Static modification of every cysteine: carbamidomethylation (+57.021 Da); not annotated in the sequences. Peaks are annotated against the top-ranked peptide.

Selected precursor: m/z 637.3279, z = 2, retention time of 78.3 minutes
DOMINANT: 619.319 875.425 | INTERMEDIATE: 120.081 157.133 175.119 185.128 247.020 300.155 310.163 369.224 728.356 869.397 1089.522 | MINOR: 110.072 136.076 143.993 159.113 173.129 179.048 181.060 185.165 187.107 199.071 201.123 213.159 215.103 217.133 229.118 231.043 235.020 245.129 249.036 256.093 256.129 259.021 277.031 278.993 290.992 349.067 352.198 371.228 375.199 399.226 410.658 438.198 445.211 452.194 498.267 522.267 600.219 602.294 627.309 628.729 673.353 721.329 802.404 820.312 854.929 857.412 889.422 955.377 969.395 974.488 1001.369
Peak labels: immonium F 120.081, a2 157.133, y1 175.119, b2 185.128, internal DV-CO 187.107, internal LD-CO 201.123, internal DV 215.103, internal LD 229.118, b3 300.155, y3-NH3 352.198, y3 369.224, a4 371.228, b4 399.226, y4 498.267, y5 627.309, y6 728.356, y7-H2O 857.412, y7 875.425, y8 974.488, y9 1089.522
Top hit: ALDVFTEEPPR [firm]
Modifications: none; Monoisotopic mass: 1272.6350 Da; Error: +4.9 ppm; Explained intensity: 45%; Source protein: D-3-phosphoglycerate dehydrogenase (PHGDH, O43175); Position in protein: 258-268; Precursor neutral mass: 1272.641 Da; Stretches of unproven order: A1-L2

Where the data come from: This one is from Homo sapiens. Experimental condition: method: Q Exactive, LC-MS/MS. Precursors were fragmented using HCD.